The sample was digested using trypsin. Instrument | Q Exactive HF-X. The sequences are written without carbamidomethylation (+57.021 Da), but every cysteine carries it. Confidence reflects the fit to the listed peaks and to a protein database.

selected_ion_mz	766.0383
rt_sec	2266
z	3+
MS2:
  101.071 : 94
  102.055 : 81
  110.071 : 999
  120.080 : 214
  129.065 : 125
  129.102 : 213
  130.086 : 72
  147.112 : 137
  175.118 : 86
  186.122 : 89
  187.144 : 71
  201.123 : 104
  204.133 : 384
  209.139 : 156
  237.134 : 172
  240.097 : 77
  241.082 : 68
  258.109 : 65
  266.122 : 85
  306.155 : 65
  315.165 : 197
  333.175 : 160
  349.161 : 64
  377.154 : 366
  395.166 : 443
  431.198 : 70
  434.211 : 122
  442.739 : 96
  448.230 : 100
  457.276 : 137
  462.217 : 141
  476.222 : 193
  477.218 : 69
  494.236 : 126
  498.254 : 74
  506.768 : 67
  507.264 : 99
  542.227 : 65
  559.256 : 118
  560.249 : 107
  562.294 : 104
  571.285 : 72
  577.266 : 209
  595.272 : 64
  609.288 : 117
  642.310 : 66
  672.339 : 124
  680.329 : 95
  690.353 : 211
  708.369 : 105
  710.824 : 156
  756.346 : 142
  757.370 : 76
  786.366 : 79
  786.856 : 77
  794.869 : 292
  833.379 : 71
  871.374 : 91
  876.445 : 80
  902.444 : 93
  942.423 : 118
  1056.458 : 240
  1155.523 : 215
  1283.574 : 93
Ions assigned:
mz,ion
147.112,y1 +K
204.133,y2 +G
333.175,y3 +E
462.217,y4 +E
609.288,y5 +F
756.346,y6 +F
871.374,y7 +D
942.423,y8 +A
1056.458,y9 +N
1155.523,y10 +V
1283.574,y11 +Q
642.310,y11²⁺
710.824,y12²⁺ +H
794.869,y14²⁺ +PA
258.109,b2 +EQ
395.166,b3 +H
494.236,b4 +V
595.272,b5 +T
708.369,b6 +I
876.445,b8 +PA
507.264,b9²⁺ +H
571.285,b10²⁺ +Q
129.102,y1-H2O
130.086,y1-NH3
186.122,y2-H2O
315.165,y3-H2O
786.366,y14-NH3²⁺
240.097,b2-H2O
241.082,b2-NH3
377.154,b3-H2O
476.222,b4-H2O
477.218,b4-NH3
577.266,b5-H2O
690.353,b6-H2O
498.254,b9-H2O²⁺
562.294,b10-H2O²⁺
102.055,a1
201.123,int VT
209.139,int HV-CO
237.134,int HV
266.122,int QH
306.155,int PAH
434.211,int PAHQ
101.071,immonium Q
110.071,immonium H
120.080,immonium F
Best match: EQHVTIPAHQVNADFFEEGK, probability 0.99
Formula: C102H150N28O33
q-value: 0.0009
Stretches of unproven order: E1-Q2, P7-A8